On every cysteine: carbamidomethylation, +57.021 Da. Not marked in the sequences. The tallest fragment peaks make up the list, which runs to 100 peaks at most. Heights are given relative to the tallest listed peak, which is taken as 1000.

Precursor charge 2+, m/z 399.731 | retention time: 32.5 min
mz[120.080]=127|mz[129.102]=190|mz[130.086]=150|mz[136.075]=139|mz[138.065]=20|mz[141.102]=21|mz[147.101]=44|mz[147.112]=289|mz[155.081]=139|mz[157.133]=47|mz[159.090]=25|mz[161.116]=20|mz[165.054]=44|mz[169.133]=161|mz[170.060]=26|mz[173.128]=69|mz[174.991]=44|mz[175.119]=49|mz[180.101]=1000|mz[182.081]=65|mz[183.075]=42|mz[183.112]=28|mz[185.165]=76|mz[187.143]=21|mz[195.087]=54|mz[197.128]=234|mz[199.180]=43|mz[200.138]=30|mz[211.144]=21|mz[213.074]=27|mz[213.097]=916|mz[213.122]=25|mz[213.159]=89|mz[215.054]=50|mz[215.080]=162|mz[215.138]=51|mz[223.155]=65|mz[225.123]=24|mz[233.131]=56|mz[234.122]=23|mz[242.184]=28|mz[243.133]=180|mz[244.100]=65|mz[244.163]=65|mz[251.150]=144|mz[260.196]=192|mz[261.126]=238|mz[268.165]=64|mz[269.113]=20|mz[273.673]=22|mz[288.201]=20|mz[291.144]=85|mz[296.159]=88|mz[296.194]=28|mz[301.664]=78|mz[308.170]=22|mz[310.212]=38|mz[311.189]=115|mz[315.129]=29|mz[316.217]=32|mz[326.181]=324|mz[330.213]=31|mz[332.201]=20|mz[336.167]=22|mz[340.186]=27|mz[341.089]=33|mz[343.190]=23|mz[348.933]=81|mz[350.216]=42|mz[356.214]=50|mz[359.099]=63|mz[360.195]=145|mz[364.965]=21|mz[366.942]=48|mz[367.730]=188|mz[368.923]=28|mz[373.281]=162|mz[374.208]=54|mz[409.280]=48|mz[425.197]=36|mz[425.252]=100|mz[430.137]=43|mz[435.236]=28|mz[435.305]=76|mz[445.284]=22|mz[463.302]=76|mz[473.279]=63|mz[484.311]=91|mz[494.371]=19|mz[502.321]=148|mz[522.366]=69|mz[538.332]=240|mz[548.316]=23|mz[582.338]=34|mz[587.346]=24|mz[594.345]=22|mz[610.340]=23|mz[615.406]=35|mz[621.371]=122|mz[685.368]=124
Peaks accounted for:
- y2, 213.097
- y3, 326.181
- y4, 425.252
- y5, 538.332
- y6, 685.368
- y6(2+), 343.190
- b2, 261.126
- b3, 374.208
- b4, 473.279
- y2-H2O, 195.087
- y3-H2O, 308.170
- y6-CH4SO, 621.371
- y6-CH4SO(2+), 311.189
- b2-CH4SO, 197.128
- b3-CH4SO, 310.212
- b4-CH4SO, 409.280
- b5-CH4SO, 522.366
- a2, 233.131
- a4, 445.284
- parent-CH4SO(2+), 367.730
- internal-VLH, 350.216
- internal-M[+15.9949]LV, 360.195
- internal-LVLH, 463.302
Candidate sequences:
1. LM[+15.9949]LVLHG (99%)
Chemical formula: C36H63N9O9S
Backbone bonds with an ion: 5 of 6
Protein: Mucin-2 (Fcgbpl1, E9PVG8)
Residues: 2031-2037
Precursor neutral mass: 797.447 Da
Stretches of unproven order: H6-G7

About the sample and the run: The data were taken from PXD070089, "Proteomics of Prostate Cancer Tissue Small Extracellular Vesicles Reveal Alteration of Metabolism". Species: Mus musculus. Recorded for this sample: material: prostate tissue small extracellular vesicles; extract: ultracentrifugation with iodixanol density cushion. The protein sample was treated with trypsin for digestion. Spectra were acquired by HCD fragmentation; the instrument was Q Exactive HF.